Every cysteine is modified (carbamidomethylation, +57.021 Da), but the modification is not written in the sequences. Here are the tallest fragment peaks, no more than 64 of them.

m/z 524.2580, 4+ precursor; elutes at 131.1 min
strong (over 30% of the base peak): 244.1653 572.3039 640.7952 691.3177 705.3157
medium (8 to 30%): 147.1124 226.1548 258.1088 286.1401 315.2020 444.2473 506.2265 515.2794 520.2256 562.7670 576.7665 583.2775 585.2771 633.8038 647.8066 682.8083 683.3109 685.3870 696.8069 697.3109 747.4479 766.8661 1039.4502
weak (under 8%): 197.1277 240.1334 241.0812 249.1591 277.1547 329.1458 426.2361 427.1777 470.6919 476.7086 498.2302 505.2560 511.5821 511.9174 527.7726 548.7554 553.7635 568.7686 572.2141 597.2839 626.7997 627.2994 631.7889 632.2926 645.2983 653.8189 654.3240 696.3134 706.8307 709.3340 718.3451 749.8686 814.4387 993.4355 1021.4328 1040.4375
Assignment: DGIYLPEGGVIQEIGAEAPK with a calcium ion in place of two protons (+37.947 Da); the site is not settled - 90%
Taxon: Bdellovibrio bacteriovorus
Measured neutral mass: 2093.003 Da
Matched peaks: 147.1124 y1+, 244.1653 y2+, 315.2020 y3+, 444.2473 y4+, 515.2794 y5+, 572.3039 y6+, 685.3870 y7+, 814.4387 y8+, 718.3451 y14++, 766.8661 y15++, 286.1401 b3+, 1039.4502 b10+, 226.1548 y2-H2O+, 426.2361 y4-H2O+, 709.3340 y14-H2O++, 1021.4328 b10-H2O+, 258.1088 internal-GAE, 329.1458 internal-GAEA

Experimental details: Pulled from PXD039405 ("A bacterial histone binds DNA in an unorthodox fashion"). Sample details: organism: Bdellovibrio bacteriovorus; material: cells; extract: whole cell extract; method: Q Exactive, HCD, 120 min gradient. Proteolysis: trypsin. Frag. method: HCD.